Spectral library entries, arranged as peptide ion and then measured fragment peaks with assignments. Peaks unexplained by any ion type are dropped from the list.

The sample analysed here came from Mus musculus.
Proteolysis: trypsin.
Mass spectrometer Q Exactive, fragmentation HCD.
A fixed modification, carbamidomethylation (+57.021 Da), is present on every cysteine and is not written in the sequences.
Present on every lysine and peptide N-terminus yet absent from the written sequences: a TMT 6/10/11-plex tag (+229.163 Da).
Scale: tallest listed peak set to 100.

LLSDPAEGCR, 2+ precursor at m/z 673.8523
112.087 4 R-NH3 immonium
133.043 3 C(cam) immonium
158.093 7 y1-NH3
169.097 4 int(PA)
175.119 21 y1
218.060 6 int(GC)
230.171 65 whole tag
298.140 6 int(PAE)
315.260 17 a1
318.123 3 y2-NH3
343.255 34 b1
375.145 4 y3-NH3
392.171 28 y3
428.345 3 a2
456.339 16 b2
504.188 2 y4-NH3
525.362 3 b3-H2O
543.371 11 b3
640.389 5 b4-H2O
658.398 64 b4
689.304 100 y6
826.487 3 b6
955.534 3 b7
1004.445 3 y9
Confidence in the match: secure

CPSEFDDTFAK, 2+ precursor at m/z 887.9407
120.081 3 F immonium
230.170 100 whole tag
359.249 3 y1-NH3
362.206 45 a1
376.276 77 y1
390.201 39 b1
447.313 16 y2
574.285 3 b3
576.230 3 int(PSEFD)
594.381 7 y3
675.333 3 a4
695.428 19 y4
703.328 7 b4
810.454 8 y5
925.481 4 y6
965.421 7 b6
1072.553 3 y7
1080.455 6 b7
1385.676 8 y10
Confidence in the match: secure

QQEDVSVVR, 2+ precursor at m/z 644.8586
112.088 10 R-NH3 immonium
158.093 18 y1-NH3
175.119 100 y1
230.171 93 whole tag
257.161 16 y2-NH3
274.187 12 y2
330.234 22 a1
358.229 34 b1
486.288 15 b2
559.357 77 y5
615.331 17 b3
674.384 12 y6
730.357 62 b4
829.425 18 b5
898.447 25 b6-H2O
916.458 33 b6
931.483 9 y8
1015.526 9 b7
Confidence in the match: secure

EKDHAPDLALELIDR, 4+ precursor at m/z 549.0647
102.056 8 E immonium
110.072 10 H immonium
158.093 6 y1-NH3
175.119 49 y1
213.087 35 int(PD)
215.139 9 int(LE-CO)
230.170 8 whole tag
243.134 11 int(LE)
273.120 7 y2-NH3
284.124 5 int(APD)
290.146 8 y2
323.524 14 b4(3+)
326.171 7 int(PDL)
347.203 11 b5(3+)
403.230 16 y3
416.253 100 b3(2+)
417.896 37 b7(3+)
484.783 62 b4(2+)
516.315 28 y4
520.301 50 b5(2+)
626.341 45 b7(2+)
645.357 20 y5
682.883 8 b8(2+)
718.401 8 b9(2+)
718.903 8 b9(2+) M+1
758.442 13 y6
829.479 7 y7
831.497 8 b3
Confidence in the match: secure